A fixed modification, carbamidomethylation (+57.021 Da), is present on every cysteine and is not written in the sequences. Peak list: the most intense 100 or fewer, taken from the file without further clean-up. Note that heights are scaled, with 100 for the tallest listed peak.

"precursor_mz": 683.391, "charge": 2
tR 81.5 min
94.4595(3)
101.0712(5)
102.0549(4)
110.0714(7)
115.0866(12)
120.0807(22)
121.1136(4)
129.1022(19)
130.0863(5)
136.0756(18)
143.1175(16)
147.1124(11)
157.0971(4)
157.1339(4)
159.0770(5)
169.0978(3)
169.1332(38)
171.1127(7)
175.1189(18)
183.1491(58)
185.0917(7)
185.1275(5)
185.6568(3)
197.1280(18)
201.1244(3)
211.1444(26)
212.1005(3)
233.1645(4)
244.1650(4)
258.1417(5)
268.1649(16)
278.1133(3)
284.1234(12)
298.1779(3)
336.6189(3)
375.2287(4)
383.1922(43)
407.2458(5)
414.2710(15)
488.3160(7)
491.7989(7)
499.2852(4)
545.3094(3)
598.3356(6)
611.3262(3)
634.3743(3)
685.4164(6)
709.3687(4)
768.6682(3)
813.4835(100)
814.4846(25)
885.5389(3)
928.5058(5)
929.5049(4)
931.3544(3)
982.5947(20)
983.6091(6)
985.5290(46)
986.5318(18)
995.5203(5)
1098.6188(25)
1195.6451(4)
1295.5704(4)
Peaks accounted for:
m/z 175.1189: y1+
m/z 375.2287: y3+
m/z 813.4835: y7+
m/z 407.2458: y7++
m/z 928.5058: y8+
m/z 985.5290: y9+
m/z 1098.6188: y10+
m/z 598.3356: y11++
m/z 171.1127: b2+
m/z 268.1649: b3+
m/z 143.1175: a2+
m/z 383.1922: int PLGD
m/z 102.0549: Imm-E
m/z 814.4846: y7+ M+1
m/z 929.5049: y8+ M+1
m/z 986.5318: y9+ M+1
Possible sequences:
1. VAPLGDPIEVTVR (0.99)
Elemental formula: C61H104N16O19; Monoisotopic mass: 1364.7664 Da; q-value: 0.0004; Observed mass: 1364.767 Da; Order not shown by the fragments: V1-A2, P7-V10, T11-V12

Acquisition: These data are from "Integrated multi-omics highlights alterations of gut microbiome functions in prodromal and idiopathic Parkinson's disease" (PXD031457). The sample: organism: human gut metagenome; material: feces. The proteins had been digested by trypsin. The data come from Q Exactive HF.